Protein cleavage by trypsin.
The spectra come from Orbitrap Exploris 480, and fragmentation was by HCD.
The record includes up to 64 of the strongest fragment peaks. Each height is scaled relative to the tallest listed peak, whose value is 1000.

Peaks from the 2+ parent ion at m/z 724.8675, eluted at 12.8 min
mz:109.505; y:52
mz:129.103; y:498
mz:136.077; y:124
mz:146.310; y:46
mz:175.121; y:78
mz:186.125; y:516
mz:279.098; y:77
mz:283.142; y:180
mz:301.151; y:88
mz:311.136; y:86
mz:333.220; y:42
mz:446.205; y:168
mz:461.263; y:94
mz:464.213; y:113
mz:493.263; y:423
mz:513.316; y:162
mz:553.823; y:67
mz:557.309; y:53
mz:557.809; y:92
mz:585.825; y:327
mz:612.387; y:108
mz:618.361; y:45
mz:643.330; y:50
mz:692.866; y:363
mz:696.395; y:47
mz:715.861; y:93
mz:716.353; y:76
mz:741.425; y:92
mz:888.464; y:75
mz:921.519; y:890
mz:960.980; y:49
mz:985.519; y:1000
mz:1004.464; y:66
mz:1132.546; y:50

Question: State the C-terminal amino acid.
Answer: R, that is, arginine.

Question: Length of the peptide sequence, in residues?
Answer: A total of 13 residues.

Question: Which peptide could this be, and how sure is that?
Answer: YDGKPM(ox)EVGPLAR
Posterior probability: 99%
Could also be: none in contention

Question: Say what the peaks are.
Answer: Y immonium at 136.077 | y1 at 175.121 | int GK at 186.125 | b2 at 279.098 | int DGK at 301.151 | b4-H2O at 446.205 | y9-CH4SO^2 at 461.263 | b4 at 464.213 | y9^2 at 493.263 | y5 at 513.316 | y11-CH4SO^2 at 553.823 | y10^2 at 557.309 | y11^2 at 585.825 | y6 at 612.387 | y12^2 at 643.330 | p-CH4SO^2 at 692.866 | p-H2O^2 at 715.861 | p-NH3^2 at 716.353 | y7 at 741.425 | y8 at 888.464 | y9-CH4SO at 921.519 | y9 at 985.519

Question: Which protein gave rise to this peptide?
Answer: Ferredoxin hydrogenase (DEACI_0833, A0A8S0WWC6), residues 339 to 351.